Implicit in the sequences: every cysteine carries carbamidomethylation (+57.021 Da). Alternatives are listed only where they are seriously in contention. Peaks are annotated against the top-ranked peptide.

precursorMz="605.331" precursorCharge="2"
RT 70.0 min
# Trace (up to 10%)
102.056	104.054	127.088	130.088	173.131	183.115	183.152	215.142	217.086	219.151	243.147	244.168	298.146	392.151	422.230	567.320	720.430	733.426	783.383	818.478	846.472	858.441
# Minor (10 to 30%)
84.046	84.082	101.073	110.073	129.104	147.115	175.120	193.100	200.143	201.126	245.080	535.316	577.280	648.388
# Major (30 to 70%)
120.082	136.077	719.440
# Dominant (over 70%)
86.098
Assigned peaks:
y(1) +K: 147.12
y(4) +SST: 422.23
y(5) +I: 535.32
y(7) +AI: 719.44
b(2) +ED: 245.08
b(3) +F: 392.15
y(1)-H2O: 129.10
y(1)-NH3: 130.09
a(1): 102.06
a(2): 217.09
int IS-CO: 173.13
int IS-H2O: 183.12
int IS: 201.13
E-H2O immonium: 84.05
K-NH3 immonium: 84.08
L/I immonium: 86.10
F immonium: 120.08
Putative peptide: EDFVAIISSTK (firm, 99%)
Modifications: none
Formula: C54H88N12O19
Calculated mass: 1208.6289 Da
Matched intensity: 61%
Bond coverage: 6 of 10
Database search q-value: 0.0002

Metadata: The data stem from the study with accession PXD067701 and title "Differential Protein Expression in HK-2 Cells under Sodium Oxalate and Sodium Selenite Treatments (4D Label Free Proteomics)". Sample: Homo sapiens. Human proximal tubular HK-2 cells were exposed to sodium oxalate (with sodium selenite also studied) to investigate oxalate-induced injury and ferroptosis by label-free proteomics. These runs hold untreated HK-2 cells and sodium oxalate-treated cells, three replicates each. Conditions of this sample: strain: HK-2; material: cells. Proteins were proteolysed with trypsin. The measurements used Q Exactive as the mass spectrometer and HCD for fragmentation.